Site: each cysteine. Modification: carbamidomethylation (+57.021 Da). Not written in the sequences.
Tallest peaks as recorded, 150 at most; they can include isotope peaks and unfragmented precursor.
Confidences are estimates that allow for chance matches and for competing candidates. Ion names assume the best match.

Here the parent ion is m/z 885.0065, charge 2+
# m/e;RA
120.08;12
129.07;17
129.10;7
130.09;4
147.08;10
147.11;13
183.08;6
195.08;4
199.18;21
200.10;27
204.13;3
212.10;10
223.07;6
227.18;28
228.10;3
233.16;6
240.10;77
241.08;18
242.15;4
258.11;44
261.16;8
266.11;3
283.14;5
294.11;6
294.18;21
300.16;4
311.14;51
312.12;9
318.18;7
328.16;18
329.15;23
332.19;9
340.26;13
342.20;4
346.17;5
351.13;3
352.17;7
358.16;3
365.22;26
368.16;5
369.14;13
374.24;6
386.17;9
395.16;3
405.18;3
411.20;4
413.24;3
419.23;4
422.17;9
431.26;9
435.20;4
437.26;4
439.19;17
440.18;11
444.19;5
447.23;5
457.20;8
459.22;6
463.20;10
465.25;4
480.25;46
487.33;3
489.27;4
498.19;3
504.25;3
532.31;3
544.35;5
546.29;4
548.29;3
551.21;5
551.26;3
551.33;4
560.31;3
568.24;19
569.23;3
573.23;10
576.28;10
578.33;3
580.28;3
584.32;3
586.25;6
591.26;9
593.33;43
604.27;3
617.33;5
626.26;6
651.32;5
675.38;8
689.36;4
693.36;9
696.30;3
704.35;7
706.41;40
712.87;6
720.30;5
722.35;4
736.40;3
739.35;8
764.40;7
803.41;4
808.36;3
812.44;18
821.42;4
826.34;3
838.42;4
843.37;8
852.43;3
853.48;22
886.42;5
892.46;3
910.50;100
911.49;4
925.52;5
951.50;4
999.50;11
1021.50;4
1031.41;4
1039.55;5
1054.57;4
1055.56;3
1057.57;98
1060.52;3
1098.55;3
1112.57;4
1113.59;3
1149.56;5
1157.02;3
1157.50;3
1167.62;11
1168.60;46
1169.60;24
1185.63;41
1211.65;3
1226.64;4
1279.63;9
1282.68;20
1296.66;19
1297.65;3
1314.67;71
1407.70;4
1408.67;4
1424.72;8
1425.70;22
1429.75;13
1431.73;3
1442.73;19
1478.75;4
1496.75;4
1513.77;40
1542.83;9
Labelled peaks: y1 +K 147.11 | y2 +G 204.13 | y4 +GA 332.19 | y5 +V 431.26 | y6 +L 544.35 | y7 +M 675.38 | y8 +H 812.44 | y9 +I 925.52 | y10 +E 1054.57 | y12 +ID 1282.68 | y13 +F 1429.75 | y14 +L 1542.83 | b2 +II 227.18 | b3 +L 340.26 | b4 +F 487.33 | y1-H2O 129.10 | y1-NH3 130.09 | a2 199.18 | immonium F 120.08
Leading candidate: IILFIDEIHMLVGAGK (90%)
PTMs: none | Error: +1.5 ppm | Share of listed intensity explained: 12% | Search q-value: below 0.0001 | Protein match: Chaperone protein ClpB (clpB, Q99VB5) | Stretches of unproven order: I5-D6, G13-A14
Probably mixed in: EQAQEQFGFLLDAFK/2 at m/z 885.94, with b2 258.11 | y2 294.18 | b3 329.15 | y3 365.22 | b4 457.20 | y4 480.25 | y5 593.33 | y6 706.41 | y7 853.48 | y8 910.50 | y9 1057.57 | y10 1185.63 | y11 1314.67 | y12 1442.73 | y13 1513.77

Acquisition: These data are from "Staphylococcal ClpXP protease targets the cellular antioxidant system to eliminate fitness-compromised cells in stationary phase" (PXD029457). Species: Staphylococcus aureus. The peptides come from proteins digested with trypsin. Mass spectrometer: Orbitrap Fusion Lumos.